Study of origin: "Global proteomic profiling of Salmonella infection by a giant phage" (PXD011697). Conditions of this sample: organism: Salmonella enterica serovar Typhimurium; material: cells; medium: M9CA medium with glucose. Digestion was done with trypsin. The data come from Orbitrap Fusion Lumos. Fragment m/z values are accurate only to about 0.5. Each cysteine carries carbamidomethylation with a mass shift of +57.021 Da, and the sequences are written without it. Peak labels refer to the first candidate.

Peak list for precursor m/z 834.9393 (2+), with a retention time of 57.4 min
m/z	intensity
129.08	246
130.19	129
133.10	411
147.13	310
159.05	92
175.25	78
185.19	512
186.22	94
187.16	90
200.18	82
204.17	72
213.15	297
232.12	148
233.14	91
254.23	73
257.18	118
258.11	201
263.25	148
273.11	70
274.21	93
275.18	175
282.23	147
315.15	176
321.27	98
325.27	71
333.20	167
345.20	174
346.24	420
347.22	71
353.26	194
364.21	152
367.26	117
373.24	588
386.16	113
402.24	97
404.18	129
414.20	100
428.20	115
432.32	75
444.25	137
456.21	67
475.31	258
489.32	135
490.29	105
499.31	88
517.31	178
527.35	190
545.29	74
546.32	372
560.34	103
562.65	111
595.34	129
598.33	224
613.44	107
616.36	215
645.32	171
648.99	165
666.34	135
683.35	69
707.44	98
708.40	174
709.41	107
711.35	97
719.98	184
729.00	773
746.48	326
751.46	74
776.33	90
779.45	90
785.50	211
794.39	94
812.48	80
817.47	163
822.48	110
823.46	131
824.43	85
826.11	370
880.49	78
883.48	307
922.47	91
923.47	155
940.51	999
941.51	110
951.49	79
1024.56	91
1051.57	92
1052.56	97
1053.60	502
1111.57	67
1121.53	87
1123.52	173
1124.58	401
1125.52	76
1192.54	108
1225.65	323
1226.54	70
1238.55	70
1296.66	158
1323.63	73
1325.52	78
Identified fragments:
ion	m/z
y1	147.13
y2	275.18
y3	346.24
y4	475.31
y5	546.32
y6	645.32
y7	746.48
y8	883.48
y9	940.51
y10	1053.60
y11	1124.58
y12	1225.65
y12++	613.44
y13	1296.66
y13++	648.99
y14++	729.00
y15++	785.50
b2	213.15
b3	373.24
b4	444.25
b5	545.29
b6	616.36
b9	923.47
b10	1024.56
b11	1123.52
b13	1323.63
y1-H2O	129.08
y2-H2O	257.18
y9-H2O	922.47
b6-H2O	598.33
b7-H2O	711.35
a2	185.19
a3	345.20
a5	517.31
b5-H2O or y10++	527.35
precursor-H2O++	826.11
y9 13C	941.51
y11 13C	1125.52
y12 13C	1226.54
Suggested sequence: VLCATALGHTVAEAQK
Confidence in the match: very strong, 99%
Also possible: nothing close
PTMs: only the fixed ones; Chemical formula: C71H121N21O23S; Theoretical neutral mass: 1667.8665 Da; Measured neutral mass: 1667.864 Da; Order taken from the database: none